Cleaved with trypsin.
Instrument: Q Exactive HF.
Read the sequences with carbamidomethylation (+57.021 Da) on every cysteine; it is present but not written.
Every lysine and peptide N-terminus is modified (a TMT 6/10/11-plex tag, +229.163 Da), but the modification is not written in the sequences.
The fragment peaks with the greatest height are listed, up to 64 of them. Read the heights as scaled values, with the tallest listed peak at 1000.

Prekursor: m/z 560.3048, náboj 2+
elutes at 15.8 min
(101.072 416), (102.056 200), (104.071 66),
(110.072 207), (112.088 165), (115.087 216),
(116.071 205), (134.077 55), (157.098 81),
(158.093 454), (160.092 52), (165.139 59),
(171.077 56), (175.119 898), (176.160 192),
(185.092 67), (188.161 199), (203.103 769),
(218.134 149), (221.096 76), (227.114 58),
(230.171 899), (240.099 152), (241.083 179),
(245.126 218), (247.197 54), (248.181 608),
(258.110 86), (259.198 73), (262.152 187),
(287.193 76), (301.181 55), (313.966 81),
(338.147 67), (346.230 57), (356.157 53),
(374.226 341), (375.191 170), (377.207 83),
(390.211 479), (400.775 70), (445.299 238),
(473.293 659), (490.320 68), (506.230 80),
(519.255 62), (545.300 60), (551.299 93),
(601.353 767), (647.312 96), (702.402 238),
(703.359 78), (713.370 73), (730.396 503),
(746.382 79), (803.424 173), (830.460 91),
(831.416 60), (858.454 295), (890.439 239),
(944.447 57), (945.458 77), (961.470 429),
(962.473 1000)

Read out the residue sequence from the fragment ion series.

The neutral mass is 1118.595 Da for the 2+ precursor at m/z 560.3048.

y series, reading in from the C-terminus, initial value water plus a proton (19.018):
y1 175.119: +156.101 = R
y2 262.152: +87.033 = S
y3 390.211: +128.059 = Q
y4 519.255: +129.044 = E
y5 647.312: +128.057 = Q
y6 746.382: +99.070 = V
Subtracting the last y ion from MH+: 373.22 = possibly G + S, after taking off the terminal +229.16

b ions in order from the N-terminus, measured from a proton (1.007):
b1 287.193: +286.186 = G with the terminal +229.16
b2 374.226: +87.033 = S
b3 473.293: +99.067 = V
b4 601.353: +128.060 = Q
b5 730.396: +129.043 = E
b6 858.454: +128.058 = Q
Step from the last b ion to MH+ less water: 243.14 = possibly R + S

The peptide matched here is GSVQEQSR; its mass is calculated as 1118.588 Da.

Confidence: 99%
Peak assignments: 101.072 imm(Q), 102.056 imm(E), 112.088 imm(R-NH3), 158.093 y1-NH3, 175.119 y1, 230.171 cleaved tag, 245.126 y2-NH3, 259.198 a1, 262.152 y2, 287.193 b1, 346.230 a2, 374.226 b2, 390.211 y3, 445.299 a3, 473.293 b3, 519.255 y4, 551.299 prec-H2O^2, 601.353 b4, 647.312 y5, 702.402 a5, 713.370 b5-NH3, 730.396 b5, 746.382 y6, 830.460 a6, 858.454 b6